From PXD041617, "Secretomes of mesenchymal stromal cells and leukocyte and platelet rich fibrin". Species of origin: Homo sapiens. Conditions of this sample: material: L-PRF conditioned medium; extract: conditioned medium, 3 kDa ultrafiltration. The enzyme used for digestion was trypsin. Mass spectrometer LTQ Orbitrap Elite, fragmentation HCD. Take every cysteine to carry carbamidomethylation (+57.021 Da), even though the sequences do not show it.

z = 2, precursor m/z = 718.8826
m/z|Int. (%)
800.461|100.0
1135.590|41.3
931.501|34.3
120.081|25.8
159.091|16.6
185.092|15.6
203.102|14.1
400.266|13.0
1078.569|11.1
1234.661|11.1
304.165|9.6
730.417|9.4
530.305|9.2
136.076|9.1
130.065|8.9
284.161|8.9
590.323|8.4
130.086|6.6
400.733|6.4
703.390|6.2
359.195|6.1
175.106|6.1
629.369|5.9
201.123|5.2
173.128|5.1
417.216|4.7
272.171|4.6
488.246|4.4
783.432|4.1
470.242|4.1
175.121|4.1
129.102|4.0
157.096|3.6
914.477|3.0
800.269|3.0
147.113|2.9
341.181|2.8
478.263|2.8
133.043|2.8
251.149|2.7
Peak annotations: {"y7": 800.461, "y10": 1135.590, "y8": 931.501, "imm(F)": 120.081, "b2-H2O": 185.092, "b2": 203.102, "y9": 1078.569, "y11": 1234.661, "VGF internal": 304.165, "b3-H2O": 284.161, "y5": 590.323, "y7(2+)": 400.733, "b4": 359.195, "a2": 175.106, "TV internal": 201.123, "TV-CO internal": 173.128, "b5-H2O": 488.246, "y7-NH3": 783.432, "y1": 175.121, "VG-CO internal": 129.102, "VG internal": 157.096, "y8-NH3": 914.477, "b4-H2O": 341.181}
Leading candidate: TTVGFMPLSTQVR (99%)
Formula: C63H105N17O19S | Calculated mass: 1435.7493 Da | Explained intensity: 75% | Cleavages seen: 7 of 12 | Stretches of unproven order: P7-L8, S9-V12